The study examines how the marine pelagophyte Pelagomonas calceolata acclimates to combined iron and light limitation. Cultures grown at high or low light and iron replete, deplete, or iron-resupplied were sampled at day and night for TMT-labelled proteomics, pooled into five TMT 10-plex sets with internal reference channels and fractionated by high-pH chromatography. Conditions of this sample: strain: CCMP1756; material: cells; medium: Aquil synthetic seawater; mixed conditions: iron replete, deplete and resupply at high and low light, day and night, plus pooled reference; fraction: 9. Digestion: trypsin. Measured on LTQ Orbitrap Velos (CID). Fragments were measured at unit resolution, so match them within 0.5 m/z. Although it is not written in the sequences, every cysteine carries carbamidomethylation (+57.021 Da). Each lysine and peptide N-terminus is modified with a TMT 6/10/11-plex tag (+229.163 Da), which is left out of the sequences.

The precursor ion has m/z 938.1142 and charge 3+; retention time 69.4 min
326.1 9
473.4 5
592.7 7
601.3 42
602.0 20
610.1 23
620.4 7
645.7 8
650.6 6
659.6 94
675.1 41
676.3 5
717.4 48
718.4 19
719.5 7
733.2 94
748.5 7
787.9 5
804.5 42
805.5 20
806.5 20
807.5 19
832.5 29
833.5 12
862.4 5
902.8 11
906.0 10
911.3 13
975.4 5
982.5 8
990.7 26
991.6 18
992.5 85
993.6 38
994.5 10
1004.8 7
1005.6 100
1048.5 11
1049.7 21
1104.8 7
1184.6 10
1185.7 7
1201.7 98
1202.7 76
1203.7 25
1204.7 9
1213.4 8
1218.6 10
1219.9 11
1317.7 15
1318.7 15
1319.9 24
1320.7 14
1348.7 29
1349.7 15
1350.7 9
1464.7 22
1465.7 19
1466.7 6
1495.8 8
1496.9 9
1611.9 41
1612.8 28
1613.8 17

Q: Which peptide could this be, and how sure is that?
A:
1) TDTGEVCPEVFFPNWSPTMNVR [99%]

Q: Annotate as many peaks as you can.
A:
1201.7: y10+
733.2: b11++
659.6: b10++
992.5: b7+
1202.7: y10+ M+1
717.4: y6+
601.3: y10++
804.5: y7+
675.1: y11++
1611.9: b12+
993.6: b7+ M+1
1348.7: y11+
832.5: b6+
1612.8: b12+ M+1
990.7: y8+
1319.9: b21++
610.1: b9++
1464.7: b11+
805.5: y7+ M+1
1465.7: b11+ M+1
718.4: y6+ M+1
991.6: y8+ M+1
1317.7: b10+
1349.7: y11+ M+1
1318.7: b10+ M+1
911.3: y15++
833.5: b6+ M+1
1048.5: b16++
1218.6: b9+
1495.8: y12+
1213.4: b19++
748.5: y12++
620.4: y5+
862.4: y14++

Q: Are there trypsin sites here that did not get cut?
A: The peptide contains none.

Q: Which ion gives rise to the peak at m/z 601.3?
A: The peak at m/z 601.3 is the ion y10++, which here means the last 10 residues (PNWSPTMNVR), charge 2+.